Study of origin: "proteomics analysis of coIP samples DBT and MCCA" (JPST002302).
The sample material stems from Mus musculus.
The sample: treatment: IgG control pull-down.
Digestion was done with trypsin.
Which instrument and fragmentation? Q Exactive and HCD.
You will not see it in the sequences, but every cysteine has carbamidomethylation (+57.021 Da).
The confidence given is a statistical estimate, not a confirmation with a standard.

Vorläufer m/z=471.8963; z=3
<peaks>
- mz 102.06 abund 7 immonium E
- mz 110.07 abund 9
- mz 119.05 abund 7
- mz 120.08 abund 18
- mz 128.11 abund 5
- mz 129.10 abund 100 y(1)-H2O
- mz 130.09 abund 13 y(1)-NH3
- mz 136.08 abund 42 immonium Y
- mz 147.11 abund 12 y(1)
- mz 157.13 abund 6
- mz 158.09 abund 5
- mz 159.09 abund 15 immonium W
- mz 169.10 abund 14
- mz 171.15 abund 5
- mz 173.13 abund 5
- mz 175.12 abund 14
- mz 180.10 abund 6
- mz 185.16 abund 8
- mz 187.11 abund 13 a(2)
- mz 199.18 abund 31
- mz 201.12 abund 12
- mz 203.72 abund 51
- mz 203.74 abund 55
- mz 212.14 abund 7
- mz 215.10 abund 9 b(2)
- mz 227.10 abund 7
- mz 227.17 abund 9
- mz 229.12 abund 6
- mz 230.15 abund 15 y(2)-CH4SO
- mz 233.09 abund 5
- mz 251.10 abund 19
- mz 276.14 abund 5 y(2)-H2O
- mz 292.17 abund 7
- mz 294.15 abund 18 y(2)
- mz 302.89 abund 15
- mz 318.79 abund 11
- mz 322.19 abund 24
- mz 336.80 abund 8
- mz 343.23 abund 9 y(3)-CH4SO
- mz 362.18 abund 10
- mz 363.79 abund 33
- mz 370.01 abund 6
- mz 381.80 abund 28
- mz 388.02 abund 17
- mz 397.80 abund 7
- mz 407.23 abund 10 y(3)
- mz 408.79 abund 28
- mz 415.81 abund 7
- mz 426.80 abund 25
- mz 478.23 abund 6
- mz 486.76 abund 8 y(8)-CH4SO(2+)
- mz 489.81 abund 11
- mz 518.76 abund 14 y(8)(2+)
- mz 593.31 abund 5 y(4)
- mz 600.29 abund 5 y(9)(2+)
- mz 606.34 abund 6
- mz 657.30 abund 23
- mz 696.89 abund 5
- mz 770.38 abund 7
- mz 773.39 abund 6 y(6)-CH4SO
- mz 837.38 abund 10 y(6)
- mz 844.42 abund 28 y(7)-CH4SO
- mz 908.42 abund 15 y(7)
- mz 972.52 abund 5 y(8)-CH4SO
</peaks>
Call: VDYKADEWLM(+15.99)K - 99%
Modified residues: oxidation on M10; Monoisotopic mass: 1412.6646 Da; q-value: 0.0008